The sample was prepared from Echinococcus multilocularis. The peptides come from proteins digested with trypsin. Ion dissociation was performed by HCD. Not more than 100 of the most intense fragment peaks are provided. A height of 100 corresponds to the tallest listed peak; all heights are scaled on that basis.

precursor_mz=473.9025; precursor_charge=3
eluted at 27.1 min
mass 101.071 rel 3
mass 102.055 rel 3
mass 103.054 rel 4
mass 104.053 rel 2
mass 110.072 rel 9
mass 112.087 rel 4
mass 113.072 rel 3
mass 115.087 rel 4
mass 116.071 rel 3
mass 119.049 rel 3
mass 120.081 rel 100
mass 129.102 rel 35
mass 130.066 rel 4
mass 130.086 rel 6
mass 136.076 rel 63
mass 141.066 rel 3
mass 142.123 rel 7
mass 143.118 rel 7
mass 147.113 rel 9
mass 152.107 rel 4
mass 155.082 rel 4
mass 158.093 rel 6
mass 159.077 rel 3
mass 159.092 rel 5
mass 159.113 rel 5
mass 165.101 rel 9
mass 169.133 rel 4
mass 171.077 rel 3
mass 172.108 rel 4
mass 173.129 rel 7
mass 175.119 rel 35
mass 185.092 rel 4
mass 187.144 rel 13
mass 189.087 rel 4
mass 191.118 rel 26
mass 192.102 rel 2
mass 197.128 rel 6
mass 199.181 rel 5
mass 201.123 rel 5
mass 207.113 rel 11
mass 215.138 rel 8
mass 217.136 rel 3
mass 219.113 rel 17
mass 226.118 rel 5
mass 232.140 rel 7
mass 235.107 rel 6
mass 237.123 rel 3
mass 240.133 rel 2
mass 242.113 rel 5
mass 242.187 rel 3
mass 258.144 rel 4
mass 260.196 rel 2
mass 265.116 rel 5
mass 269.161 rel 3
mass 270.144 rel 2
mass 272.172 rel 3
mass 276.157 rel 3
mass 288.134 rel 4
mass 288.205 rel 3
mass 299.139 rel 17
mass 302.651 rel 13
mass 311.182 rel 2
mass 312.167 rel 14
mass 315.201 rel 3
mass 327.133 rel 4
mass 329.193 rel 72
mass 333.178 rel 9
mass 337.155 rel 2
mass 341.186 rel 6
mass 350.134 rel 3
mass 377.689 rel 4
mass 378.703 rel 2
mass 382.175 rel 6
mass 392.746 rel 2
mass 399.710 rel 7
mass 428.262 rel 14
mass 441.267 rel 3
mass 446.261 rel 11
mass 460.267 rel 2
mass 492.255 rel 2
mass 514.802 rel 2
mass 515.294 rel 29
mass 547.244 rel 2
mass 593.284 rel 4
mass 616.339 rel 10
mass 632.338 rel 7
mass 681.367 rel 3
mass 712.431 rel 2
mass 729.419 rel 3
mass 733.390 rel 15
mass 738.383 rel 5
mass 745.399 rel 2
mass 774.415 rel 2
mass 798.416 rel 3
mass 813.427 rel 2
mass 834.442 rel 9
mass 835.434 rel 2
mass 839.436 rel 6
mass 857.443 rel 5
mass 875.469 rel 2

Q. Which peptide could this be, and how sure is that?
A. FAYYTGTTSVPGR
How sure: 0.99

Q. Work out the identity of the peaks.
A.
175.119	y1
232.140	y2
329.193	y3
165.101	y3^2
428.262	y4
515.294	y5
616.339	y6
774.415	y8
875.469	y9
219.113	b2
382.175	b3
158.093	y1-NH3
311.182	y3-H2O
312.167	y3-NH3
378.703	y8-H2O^2
857.443	y9-H2O
191.118	a2
141.066	internal TG-H2O
155.082	internal PG
159.077	internal TG
169.133	internal VP-CO
171.077	internal TS-H2O
189.087	internal TS
197.128	internal VP
207.113	internal AY-CO
235.107	internal AY
237.123	internal YT-CO
265.116	internal YT
299.139	internal YY-CO
327.133	internal YY
112.087	R-NH3 immonium
120.081	F immonium
136.076	Y immonium
Looks chimeric with: LTTWLGEK, charge 2, m/z 474.26; its peaks: y1 147.113, b2 215.138, y2 276.157, y3 333.178, y4 446.261, y5 632.338, y6 733.390, y7 834.442